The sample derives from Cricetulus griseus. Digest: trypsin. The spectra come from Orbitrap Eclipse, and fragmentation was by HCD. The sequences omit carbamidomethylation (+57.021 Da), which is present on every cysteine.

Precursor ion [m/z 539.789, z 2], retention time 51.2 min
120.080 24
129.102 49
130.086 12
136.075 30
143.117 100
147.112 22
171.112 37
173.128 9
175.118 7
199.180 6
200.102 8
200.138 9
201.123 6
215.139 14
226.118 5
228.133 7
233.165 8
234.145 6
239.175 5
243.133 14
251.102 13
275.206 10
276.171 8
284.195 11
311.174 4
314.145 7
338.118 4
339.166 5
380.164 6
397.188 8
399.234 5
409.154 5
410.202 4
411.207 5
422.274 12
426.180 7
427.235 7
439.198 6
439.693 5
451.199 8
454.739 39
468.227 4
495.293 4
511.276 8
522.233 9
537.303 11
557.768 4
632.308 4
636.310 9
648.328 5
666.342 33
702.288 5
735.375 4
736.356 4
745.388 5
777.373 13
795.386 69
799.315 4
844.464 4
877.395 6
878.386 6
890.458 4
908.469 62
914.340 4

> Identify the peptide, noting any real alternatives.
GLLEEDFKK
How sure: secure, 99%

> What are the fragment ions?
{"120.080": "immonium F", "129.102": "y1-H2O", "130.086": "y1-NH3", "143.117": "a2", "147.112": "y1", "171.112": "b2", "215.139": "int LE-CO", "243.133": "int LE", "275.206": "y2", "276.171": "int FK", "284.195": "b3", "422.274": "y3", "454.739": "y7(2+)", "511.276": "y8(2+)", "537.303": "y4", "648.328": "y5-H2O", "666.342": "y5", "777.373": "y6-H2O", "795.386": "y6", "890.458": "y7-H2O", "908.469": "y7"}

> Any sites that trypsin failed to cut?
Count: 1. Location: after K8.